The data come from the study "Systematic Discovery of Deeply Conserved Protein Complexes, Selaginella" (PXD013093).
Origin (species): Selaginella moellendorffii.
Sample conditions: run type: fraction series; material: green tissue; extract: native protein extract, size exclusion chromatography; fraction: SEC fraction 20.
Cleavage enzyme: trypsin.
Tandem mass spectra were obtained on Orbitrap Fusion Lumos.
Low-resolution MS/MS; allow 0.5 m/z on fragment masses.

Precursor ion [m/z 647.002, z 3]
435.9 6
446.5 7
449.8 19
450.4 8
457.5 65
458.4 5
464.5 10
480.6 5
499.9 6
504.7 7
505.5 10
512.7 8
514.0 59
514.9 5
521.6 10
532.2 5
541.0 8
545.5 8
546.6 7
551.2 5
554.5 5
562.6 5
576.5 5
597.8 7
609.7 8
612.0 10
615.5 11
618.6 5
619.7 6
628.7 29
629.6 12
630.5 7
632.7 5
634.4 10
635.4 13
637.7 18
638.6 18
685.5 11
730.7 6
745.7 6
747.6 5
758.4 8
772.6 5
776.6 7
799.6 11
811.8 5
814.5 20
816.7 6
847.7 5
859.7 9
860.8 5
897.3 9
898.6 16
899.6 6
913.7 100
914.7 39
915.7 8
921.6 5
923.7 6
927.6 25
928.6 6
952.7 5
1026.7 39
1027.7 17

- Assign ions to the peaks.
  y(7): 745.7
y(8) +A: 816.7
y(9) +P: 913.7
y(9)(2+): 457.5
y(10)(2+) +Q: 521.6
y(12)(2+) +DV: 628.7
b(7): 799.6
b(8) +V: 898.6
b(9) +Q: 1026.7
b(9)(2+): 514.0
b(16)(2+): 847.7
b(17)(2+) +V: 897.3
b(8) M+1: 899.6
y(9) M+1: 914.7
b(9) M+1: 1027.7

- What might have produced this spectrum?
  GNHFDLDVQPADTVIAVK 99%

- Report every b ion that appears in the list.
  b7, b8, b9, b16 and b17.

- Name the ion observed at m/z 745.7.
  That peak, m/z 745.7, is y(7): the last 7 residues (DTVIAVK), charge 1+.

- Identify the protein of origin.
  Ubiquitin receptor RAD23 (SELMODRAFT_82644, D8R1C4), residues 10 to 27; number of other genes with the same peptide: 1.

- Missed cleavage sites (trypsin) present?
  Zero.